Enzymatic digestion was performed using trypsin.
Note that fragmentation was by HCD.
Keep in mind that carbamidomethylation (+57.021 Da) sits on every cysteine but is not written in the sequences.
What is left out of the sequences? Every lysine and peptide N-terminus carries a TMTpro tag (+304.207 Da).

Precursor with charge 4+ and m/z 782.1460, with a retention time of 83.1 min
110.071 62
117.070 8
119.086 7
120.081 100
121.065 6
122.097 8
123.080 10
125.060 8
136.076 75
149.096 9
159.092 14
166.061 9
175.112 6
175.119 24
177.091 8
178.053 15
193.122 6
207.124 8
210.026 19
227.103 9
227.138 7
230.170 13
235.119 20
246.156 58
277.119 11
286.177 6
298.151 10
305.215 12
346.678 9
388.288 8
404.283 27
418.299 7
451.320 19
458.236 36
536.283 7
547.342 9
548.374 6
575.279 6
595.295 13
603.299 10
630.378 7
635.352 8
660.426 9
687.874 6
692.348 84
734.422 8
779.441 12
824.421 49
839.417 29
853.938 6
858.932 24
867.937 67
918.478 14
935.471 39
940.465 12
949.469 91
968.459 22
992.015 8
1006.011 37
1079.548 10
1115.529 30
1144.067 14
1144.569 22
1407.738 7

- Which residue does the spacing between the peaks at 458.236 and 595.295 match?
  Measured gap 137.059 versus residue mass 137.059: a match to histidine (H).

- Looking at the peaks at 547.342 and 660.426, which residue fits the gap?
  Gap: 113.084 | Match: leucine or isoleucine (L/I) | Residue mass: 113.084

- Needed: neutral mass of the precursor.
  Mass (neutral) 3124.555 Da, computed as (m/z − 1.00728) × 4.

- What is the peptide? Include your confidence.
  #1 LELCATRPEGTDSYIFEFPHPDAR (confidence 90%)

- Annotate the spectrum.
  175.119 -> y1; 246.156 -> y2; 458.236 -> y4; 595.295 -> y5; 298.151 -> y5(2+); 692.348 -> y6; 346.678 -> y6(2+); 839.417 -> y7; 968.459 -> y8; 1115.529 -> y9; 418.299 -> b1; 547.342 -> b2; 660.426 -> b3; 687.874 -> b9(2+); 824.421 -> b12(2+); 867.937 -> b13(2+); 949.469 -> b14(2+); 1006.011 -> b15(2+); 1079.548 -> b16(2+); 1144.067 -> b17(2+); 858.932 -> b13-18(2+); 940.465 -> b14-18(2+); 207.124 -> internal-PH-28; 227.103 -> internal-PE; 235.119 -> internal-PH; 277.119 -> internal-FE; 110.071 -> imm. H; 120.081 -> imm. F; 136.076 -> imm. Y; 305.215 -> tag ion; 1144.569 -> b17(2+) iso1

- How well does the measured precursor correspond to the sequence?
  The error is +9.6 ppm relative to the theoretical m/z of 782.1385.